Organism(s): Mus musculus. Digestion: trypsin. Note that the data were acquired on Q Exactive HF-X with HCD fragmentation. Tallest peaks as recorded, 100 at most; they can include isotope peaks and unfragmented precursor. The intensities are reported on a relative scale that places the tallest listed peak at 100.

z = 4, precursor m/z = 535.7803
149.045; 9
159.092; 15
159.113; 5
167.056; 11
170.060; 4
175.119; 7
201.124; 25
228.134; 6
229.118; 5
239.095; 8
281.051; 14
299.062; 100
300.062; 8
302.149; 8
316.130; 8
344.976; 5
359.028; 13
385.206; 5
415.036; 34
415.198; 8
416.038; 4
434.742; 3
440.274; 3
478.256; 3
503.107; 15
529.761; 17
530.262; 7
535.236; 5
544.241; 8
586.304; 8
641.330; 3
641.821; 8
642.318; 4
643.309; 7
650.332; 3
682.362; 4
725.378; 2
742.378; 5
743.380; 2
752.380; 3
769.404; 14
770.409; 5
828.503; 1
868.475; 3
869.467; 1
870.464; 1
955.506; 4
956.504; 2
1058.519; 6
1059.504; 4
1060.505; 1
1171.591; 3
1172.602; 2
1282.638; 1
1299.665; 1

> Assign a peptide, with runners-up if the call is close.
DLWEVVVQICSVSNQHKR
Confidence in the match: 99%

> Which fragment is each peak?
201.124 a2 | 529.761 y9(2+) | 159.092 Imm-W | 769.404 y6 | 641.821 y11-17(2+) | 316.130 int WE | 544.241 b4 | 415.198 b3 | 586.304 y10(2+) | 643.309 b5 | 530.262 y9(2+) iso1 | 175.119 y1 | 1058.519 y9 | 228.134 int VQ | 742.378 b6 | 229.118 b2 | 770.409 y6 iso1 | 385.206 y6(2+) | 642.318 y11-17(2+) iso1 | 955.506 y8 | 650.332 y11(2+) | 478.256 y8(2+) | 440.274 y3 | 1171.591 y10 | 434.742 y7(2+) | 868.475 y7 | 641.330 y11-18(2+) | 752.380 y6-17 | 743.380 b6 iso1 | 956.504 y8 iso1 | 1172.602 y10 iso1 | 1299.665 y11 | 1282.638 y11-17

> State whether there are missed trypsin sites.
1 missed, following K17.

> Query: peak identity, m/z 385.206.
At m/z 385.206: y6(2+), corresponding to the last 6 residues (SNQHKR), charge 2+.

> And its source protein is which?
Integrator complex subunit 8 (Ints8, Q80V86), residues 716 to 733.

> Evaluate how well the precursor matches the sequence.
Expected m/z 535.7797; deviation +1.2 ppm.